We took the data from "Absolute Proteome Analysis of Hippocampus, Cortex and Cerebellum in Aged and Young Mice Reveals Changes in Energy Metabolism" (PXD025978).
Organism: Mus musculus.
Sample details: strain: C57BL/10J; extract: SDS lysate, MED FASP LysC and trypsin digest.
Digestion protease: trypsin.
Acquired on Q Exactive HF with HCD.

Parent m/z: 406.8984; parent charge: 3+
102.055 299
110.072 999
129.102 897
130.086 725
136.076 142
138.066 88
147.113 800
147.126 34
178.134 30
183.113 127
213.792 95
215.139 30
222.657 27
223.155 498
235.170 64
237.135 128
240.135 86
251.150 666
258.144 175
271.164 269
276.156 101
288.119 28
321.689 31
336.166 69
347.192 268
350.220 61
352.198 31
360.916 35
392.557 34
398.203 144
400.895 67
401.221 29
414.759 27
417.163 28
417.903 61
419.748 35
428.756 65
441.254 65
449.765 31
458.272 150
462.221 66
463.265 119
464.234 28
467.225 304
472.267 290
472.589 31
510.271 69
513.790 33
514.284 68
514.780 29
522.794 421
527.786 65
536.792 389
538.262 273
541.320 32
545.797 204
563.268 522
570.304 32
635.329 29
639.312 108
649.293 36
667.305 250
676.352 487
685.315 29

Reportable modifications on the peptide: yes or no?
No, none.

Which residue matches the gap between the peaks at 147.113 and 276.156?
Gap 129.043: glutamate (E), residue mass 129.043.

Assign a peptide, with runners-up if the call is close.
* RLRDTLTSEK	0.99

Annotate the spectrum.
147.113 -> y1 | 276.156 -> y2 | 464.234 -> y4 | 541.320 -> b4 | 271.164 -> b4++ | 321.689 -> b5++ | 428.756 -> b7++ | 472.267 -> b8++ | 536.792 -> b9++ | 129.102 -> y1-H2O | 130.086 -> y1-NH3 | 258.144 -> y2-H2O | 419.748 -> b7-H2O++ | 463.265 -> b8-H2O++ | 527.786 -> b9-H2O++ | 400.895 -> precursor-H2O+++ | 401.221 -> precursor-NH3+++ | 102.055 -> Imm-E

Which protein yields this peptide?
Calcyclin-binding protein (Cacybp, Q9CXW3), residues 26 to 35.

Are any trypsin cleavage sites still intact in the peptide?
2 skipped, after R1 and R3.

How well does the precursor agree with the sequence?
The calculated m/z is 406.8982, so the error is +0.5 ppm.